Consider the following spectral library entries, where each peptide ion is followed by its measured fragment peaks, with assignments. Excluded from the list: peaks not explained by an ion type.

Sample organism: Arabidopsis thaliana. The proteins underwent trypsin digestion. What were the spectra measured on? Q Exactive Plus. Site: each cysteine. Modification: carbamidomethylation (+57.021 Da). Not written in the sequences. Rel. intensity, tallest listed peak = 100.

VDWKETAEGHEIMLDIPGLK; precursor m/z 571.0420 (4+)
104.052	10% immonium M
110.071	12% immonium H
129.102	30% y1-H2O
130.086	6% y1-NH3
147.112	16% y1
155.080	20% int(PG)
159.091	24% immonium W
187.108	10% a2
201.122	8% int(LD-CO)
207.639	12% y4++
215.100	11% b2
229.117	6% int(LD)
260.195	8% y2
268.165	16% int(IPG)
317.214	12% y3
360.155	4% int(MLD)
414.267	100% y4
527.349	15% y5
577.273	6% b10++
641.781	18% b11++
642.382	17% y6
698.330	11% b12++
755.458	10% y7
763.835	4% b13++
877.916	5% b15++
886.496	7% y8
999.583	5% y9
Estimated probability: 0.99

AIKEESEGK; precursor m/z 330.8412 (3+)
101.108	3% immonium K
102.055	8% immonium E
129.103	100% y1-H2O
130.086	11% y1-NH3
147.112	15% y1
157.133	56% a2
185.128	6% b2
186.124	8% y2-H2O
187.106	4% y2-NH3
199.071	3% int(ES-H2O)
204.135	38% y2
213.122	3% b4-NH3++
217.081	3% int(ES)
242.186	4% int(IK)
259.093	3% int(EE)
315.167	12% y3-H2O
333.173	6% y3
394.692	3% y7-H2O++
395.184	6% y7-NH3++
403.695	7% y7++
420.211	12% y4
442.262	2% b4
531.237	6% y5-H2O
549.250	10% y5
660.279	12% y6-H2O
678.295	38% y6
806.395	7% y7
Estimated probability: 0.99